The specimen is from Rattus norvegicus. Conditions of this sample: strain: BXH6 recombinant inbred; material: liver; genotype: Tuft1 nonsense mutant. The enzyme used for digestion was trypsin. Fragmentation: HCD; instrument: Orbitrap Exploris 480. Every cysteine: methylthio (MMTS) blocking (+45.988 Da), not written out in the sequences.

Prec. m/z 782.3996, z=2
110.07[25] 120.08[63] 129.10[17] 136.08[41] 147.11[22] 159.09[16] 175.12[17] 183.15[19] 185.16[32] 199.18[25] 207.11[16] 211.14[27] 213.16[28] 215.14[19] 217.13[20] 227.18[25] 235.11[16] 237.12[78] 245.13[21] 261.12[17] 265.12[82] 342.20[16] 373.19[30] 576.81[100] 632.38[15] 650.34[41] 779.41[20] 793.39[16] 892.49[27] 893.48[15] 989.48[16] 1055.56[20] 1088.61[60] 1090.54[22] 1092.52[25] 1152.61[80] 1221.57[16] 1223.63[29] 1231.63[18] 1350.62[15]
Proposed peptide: TYFPYLM(ox)ATLTAR, 0.99
Mods: oxidation on M7; Molecular formula: C73H110N16O20S; Calculated mass: 1562.7803 Da; Mass error: +2.8 ppm; Bond coverage: 7 of 12; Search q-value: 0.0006; Protein's organism: Rattus norvegicus; Observed mass: 1562.785 Da; Order not fixed by the main ion series: T1-Y2, A8-A12
Labelled peaks: 120.08 is imm F, 136.08 is imm Y, 175.12 is y1, 215.14 is int TL, 217.13 is int FP-CO, 237.12 is a2, 245.13 is int FP, 261.12 is int PY, 265.12 is b2, 576.81 is y10 2+, 632.38 is y6, 650.34 is y11 2+, 779.41 is y7, 892.49 is y8, 1055.56 is y9, 1088.61 is y10-CH4SO, 1152.61 is y10